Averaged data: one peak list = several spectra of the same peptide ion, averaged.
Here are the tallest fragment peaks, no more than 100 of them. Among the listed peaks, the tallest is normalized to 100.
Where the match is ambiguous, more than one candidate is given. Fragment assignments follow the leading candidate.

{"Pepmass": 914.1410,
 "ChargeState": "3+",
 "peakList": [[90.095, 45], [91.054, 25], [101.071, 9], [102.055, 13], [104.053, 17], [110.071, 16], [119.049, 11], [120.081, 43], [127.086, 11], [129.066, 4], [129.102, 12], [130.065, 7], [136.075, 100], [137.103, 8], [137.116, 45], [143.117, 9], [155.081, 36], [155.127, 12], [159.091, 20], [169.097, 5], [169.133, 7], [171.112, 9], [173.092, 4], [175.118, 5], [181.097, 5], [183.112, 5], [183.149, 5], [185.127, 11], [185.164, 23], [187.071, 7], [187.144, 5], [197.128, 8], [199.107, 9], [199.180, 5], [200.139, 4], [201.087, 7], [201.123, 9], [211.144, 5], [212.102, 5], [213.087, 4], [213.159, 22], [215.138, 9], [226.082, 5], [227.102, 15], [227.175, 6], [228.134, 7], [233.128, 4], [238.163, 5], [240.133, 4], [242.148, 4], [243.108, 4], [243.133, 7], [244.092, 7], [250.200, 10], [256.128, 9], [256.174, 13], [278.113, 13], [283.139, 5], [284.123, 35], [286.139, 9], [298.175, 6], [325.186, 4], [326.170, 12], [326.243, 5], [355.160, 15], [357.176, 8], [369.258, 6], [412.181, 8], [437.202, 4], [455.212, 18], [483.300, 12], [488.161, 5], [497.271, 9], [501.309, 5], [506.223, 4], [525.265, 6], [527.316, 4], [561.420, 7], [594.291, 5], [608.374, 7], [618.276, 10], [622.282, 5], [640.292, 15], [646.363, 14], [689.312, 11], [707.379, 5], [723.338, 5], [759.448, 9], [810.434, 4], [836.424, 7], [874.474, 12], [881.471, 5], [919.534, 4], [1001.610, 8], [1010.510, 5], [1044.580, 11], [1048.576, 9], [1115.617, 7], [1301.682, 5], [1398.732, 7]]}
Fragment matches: 155.13 is y1 +K(+8), 256.17 is y2 +T, 369.26 is y3 +L, 483.30 is y4 +N, 646.36 is y5 +Y, 759.45 is y6 +I, 874.47 is y7 +D, 1044.58 is y9 +GI, 1115.62 is y10 +A, 1301.68 is y12 +GE, 1398.73 is y13 +P, 213.16 is b2 +IV, 326.24 is b3 +I, 561.42 is b5 +K(+8)V, 919.53 is b8 +NED, 1048.58 is b9 +E, 137.12 is y1-H2O, 238.16 is y2-H2O, 185.16 is a2, 242.15 is int. AGI, 284.12 is int. PGE, 286.14 is int. GID, 355.16 is int. PGEA, 357.18 is int. AGID, 412.18 is int. PGEAG, 488.16 is int. NEDE, 506.22 is int. DIYN, 525.27 is int. PGEAGI, 102.06 is Imm-E, 104.05 is Imm-M, 136.08 is Imm-Y
Possible peptides:
* IVIK(+8)VNEDEMYPGEAGIDIYNLTK(+8) | 99%
Mods: a heavy SILAC label on K4 and a heavy SILAC label on K24
Chemical formula: C110[13C]12H194N24[15N]4O40S
Cleavages seen: 16 of 23
Protein: DNA-directed RNA polymerase subunit beta (rpoB, P0A8V2)
Protein positions: 732-755
Taxon: Escherichia coli

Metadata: The sample material stems from Escherichia coli. Precursors were fragmented using HCD.